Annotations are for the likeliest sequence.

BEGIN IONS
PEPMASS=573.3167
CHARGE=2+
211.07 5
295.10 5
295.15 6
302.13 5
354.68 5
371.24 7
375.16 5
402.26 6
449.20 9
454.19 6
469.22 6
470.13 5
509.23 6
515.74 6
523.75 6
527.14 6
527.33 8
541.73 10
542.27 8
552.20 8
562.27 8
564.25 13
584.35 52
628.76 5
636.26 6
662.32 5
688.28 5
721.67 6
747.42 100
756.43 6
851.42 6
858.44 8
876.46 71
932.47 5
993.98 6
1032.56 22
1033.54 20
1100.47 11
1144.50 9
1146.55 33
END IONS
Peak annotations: y5+ 527.33, y6+ +G 584.35, y7+ +Y 747.42, y8+ +E 876.46, y10+ +GV 1032.56, b9+ 858.44, int GVEY 449.20
Peptide candidates:
#1 LGVEYGPAAIR: secure, 99%
Monoisotopic mass: 1144.6241 Da
Precursor mass error: -4.5 ppm
Bonds covered: 6 of 10
Protein match: Arginase-2, mitochondrial (Arg2, O08691)
Species: Mus musculus
Precursor neutral mass: 1144.619 Da

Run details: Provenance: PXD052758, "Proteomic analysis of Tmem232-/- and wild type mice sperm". Organism of origin: Mus musculus. The sample: material: sperm from caudal epididymis; time: 8 weeks old; multiplexed genotypes: Tmem232 knockout and wild type. Protein cleavage by trypsin. Mass spectrometer: timsTOF Pro. The peak lists were processed by MaxQuant, which moves fragments of known charge to their 1+ m/z.